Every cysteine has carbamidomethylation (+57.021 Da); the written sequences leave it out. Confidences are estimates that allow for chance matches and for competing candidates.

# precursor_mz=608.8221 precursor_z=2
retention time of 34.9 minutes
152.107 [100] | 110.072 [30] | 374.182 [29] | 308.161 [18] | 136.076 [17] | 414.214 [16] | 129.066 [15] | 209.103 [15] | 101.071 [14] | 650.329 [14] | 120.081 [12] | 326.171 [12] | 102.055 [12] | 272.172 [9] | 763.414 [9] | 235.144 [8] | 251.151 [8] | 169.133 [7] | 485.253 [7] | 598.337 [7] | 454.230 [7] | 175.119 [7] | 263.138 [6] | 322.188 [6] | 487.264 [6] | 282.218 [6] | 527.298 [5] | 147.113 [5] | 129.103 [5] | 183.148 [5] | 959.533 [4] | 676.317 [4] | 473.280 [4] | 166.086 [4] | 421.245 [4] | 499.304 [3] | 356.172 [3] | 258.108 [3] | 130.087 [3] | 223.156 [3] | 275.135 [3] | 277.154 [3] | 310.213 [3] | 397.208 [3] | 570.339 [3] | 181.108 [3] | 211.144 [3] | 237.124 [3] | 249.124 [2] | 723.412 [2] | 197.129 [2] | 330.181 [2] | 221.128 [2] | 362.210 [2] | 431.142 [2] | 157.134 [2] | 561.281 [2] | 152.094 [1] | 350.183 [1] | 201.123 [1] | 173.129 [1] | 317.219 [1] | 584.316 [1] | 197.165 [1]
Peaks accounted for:
166.086 y1
237.124 y2
374.182 y3
487.264 y4
650.329 y5
763.414 y6
959.533 y7
129.066 b2
258.108 b3
454.230 b4
356.172 y3-H2O
101.071 a2
322.188 int. LHA
397.208 int. AEK[Crotonyl]
414.214 int. YLH
485.253 int. YLHA
527.298 int. IYLH
102.055 immonium E
110.072 immonium H
120.081 immonium F
136.076 immonium Y
Peptide matches:
- GAEK[Crotonyl]IYLHAF (90%)
Modifications: crotonylation on K4
Formula: C59H85N13O15
Calculated monoisotopic mass: 1215.6288 Da
Backbone bonds with an ion: 8 of 9
Species: Escherichia coli

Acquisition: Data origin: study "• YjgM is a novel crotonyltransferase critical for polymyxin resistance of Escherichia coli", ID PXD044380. The origin of the sample is Escherichia coli. The sample: material: whole-cell protein; genotype: wild type; extract: crotonyl-lysine peptide enrichment. Proteins were cut into peptides with trypsin. The mass spectrometer used was Q Exactive, with HCD as the fragmentation method.